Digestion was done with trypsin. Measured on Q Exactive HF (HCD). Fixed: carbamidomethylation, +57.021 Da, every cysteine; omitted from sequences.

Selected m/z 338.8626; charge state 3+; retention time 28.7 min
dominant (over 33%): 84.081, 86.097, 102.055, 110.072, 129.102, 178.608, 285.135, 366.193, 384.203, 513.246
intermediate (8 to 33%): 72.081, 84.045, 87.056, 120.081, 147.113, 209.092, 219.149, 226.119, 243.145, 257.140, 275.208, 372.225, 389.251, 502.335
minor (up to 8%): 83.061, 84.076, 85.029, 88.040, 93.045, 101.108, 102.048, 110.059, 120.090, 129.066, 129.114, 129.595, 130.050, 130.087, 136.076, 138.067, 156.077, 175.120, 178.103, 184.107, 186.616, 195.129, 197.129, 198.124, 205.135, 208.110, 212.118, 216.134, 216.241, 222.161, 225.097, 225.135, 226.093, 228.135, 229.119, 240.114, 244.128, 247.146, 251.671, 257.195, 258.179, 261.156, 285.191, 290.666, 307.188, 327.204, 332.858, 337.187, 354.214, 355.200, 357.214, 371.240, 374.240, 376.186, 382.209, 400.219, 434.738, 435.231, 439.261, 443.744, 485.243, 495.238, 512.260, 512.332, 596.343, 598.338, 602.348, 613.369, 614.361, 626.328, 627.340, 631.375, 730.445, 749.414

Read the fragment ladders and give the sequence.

For the precursor at m/z 338.8626 in charge state 3+, the neutral mass is 1013.566 Da.

y series read C-terminus first; origin at water plus a proton (19.018):
y1 147.113: +128.095 = K
y2 275.208: +128.095 = K
y3 389.251: +114.043 = N
y4 502.335: +113.084 = L/I
y5 631.375: +129.040 = E
y6 730.445: +99.070 = V
Subtract the last y ion from the whole peptide (MH+): 284.13 = a mass that would fit F + H

The b ladder begins at 1.007 (a proton) and is read from the N-terminus:
b2 285.135: +284.128 = a mass that would fit F + H
b3 384.203: +99.068 = V
b4 513.246: +129.043 = E
b5 626.328: +113.082 = L/I
What remains between the final b ion and the whole peptide (MH+, less water)? 370.23 = a gap, left open

Partial sequence: <gap 284.128>VELNKK. Any L could be I.

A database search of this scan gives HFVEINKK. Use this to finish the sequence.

Gap 284.128 -> HF (284.127)
The peptide's calculated mass is 1013.566 Da.

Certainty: firm
What each peak is: 72.081 is Imm-V; 84.045 is Imm-E-H2O; 84.081 is Imm-K-NH3; 86.097 is Imm-L/I; 87.056 is Imm-N; 101.108 is Imm-K; 102.055 is Imm-E; 110.072 is Imm-H; 120.081 is Imm-F; 129.102 is y1-H2O+; 129.595 is y2-NH3++; 130.087 is y1-NH3+; 147.113 is y1+; 186.616 is y3-NH3++; 195.129 is y3++; 219.149 is internal FV-CO; 228.135 is internal IN; 229.119 is internal VE; 243.145 is internal NK; 247.146 is internal FV; 251.671 is y4++; 257.140 is a2+; 257.195 is y2-H2O+; 258.179 is y2-NH3+; 275.208 is y2+; 285.135 is b2+; 307.188 is y5-H2O++; 332.858 is precursor-H2O+++; 357.214 is y6-NH3++; 366.193 is b3-H2O+; 371.240 is y3-H2O+; 372.225 is y3-NH3+; 376.186 is internal FVE; 384.203 is b3+; 389.251 is y3+; 434.738 is b7++; 439.261 is y7++; 495.238 is b4-H2O+; 502.335 is y4+; 513.246 is b4+; 598.338 is a5+; 613.369 is y5-H2O+; 626.328 is b5+; 631.375 is y5+; 730.445 is y6+